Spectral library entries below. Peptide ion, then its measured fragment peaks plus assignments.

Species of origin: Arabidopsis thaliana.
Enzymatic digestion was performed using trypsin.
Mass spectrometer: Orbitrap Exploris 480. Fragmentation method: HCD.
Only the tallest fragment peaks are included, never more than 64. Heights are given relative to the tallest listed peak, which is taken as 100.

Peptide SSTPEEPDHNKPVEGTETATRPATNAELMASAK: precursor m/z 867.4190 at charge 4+
129.066	8	?
129.103	11	y1-H2O
130.087	6	y1-NH3
147.077	7	a2
147.113	10	y1
157.061	7	b2-H2O
175.072	11	b2
199.108	11	internal-TP
212.104	12	?
218.150	12	y2
227.103	19	internal-PE
227.289	10	?
227.305	6	?
258.109	38	b3-H2O
305.183	15	y3
310.141	7	?
356.146	26	internal-PEE
376.220	8	y4
432.210	11	?
474.215	11	?
507.262	7	y5
572.277	9	?
592.286	11	internal-PDHNK
636.799	7	?
749.044	17	y22+++
794.139	11	?
794.388	19	?
798.639	69	y30++++
798.890	100	y30++++ isotope
799.141	77	y30++++ 2nd isotope
816.924	21	y16++
819.406	13	?
819.649	24	?
819.900	24	?
823.900	11	y31++++
824.153	24	y31++++ isotope
824.402	21	y31++++ 2nd isotope
858.406	13	?
875.445	12	y25+++
881.444	10	y17++
895.765	7	?
896.438	7	?
931.972	7	y18++
940.134	7	?
946.138	58	y27+++
947.414	12	?
960.482	31	y19++
983.151	16	?
989.149	19	y28+++
1025.001	34	y20++
1026.159	6	?
1032.168	14	y29+++
1051.000	16	?
1058.520	7	?
1058.849	15	?
1059.500	8	?
1064.519	100	y30+++
1074.537	10	y21++
1086.534	9	?
1098.205	8	y31+++
1123.064	53	y22++
1187.106	8	y23++
1187.612	14	y23++ isotope
1203.608	7	y12
Certainty: confident

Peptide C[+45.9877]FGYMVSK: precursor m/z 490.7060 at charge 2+
120.081	63	imm(F)
122.010	16	a1
129.103	16	y1-H2O
130.087	6	y1-NH3
136.076	34	imm(Y)
145.089	3	?
147.113	13	y1
150.005	2	?
150.038	3	?
166.069	4	?
171.113	2	?
174.092	14	?
175.120	3	?
176.054	5	?
176.108	7	?
187.109	4	internal-VS
193.080	3	?
193.098	4	internal-GY-CO
201.124	2	?
203.122	3	internal-MV-CO
204.135	5	?
205.098	2	internal-FG
206.064	2	?
216.135	5	y2-H2O
221.075	34	?
221.093	10	internal-GY
221.129	6	?
224.057	4	?
227.296	7	?
231.116	4	internal-MV
234.146	29	y2
249.161	2	?
252.053	3	?
269.079	100	a2
295.112	2	internal-YM
297.074	7	b2
307.112	7	?
333.215	14	y3
343.157	2	?
351.203	4	?
352.134	28	internal-GYM
354.095	3	b3
368.162	3	internal-FGY
399.226	2	?
416.208	3	y7++
419.211	2	?
423.208	3	?
451.201	4	internal-GYMV
464.254	12	y4
464.290	2	?
587.388	3	?
597.306	2	?
618.328	2	?
627.319	8	y5
636.337	15	?
661.305	3	?
668.343	7	?
684.340	53	y6
732.340	5	?
756.344	2	?
769.394	3	?
784.339	2	?
831.410	7	y7
833.389	3	?
Certainty: confident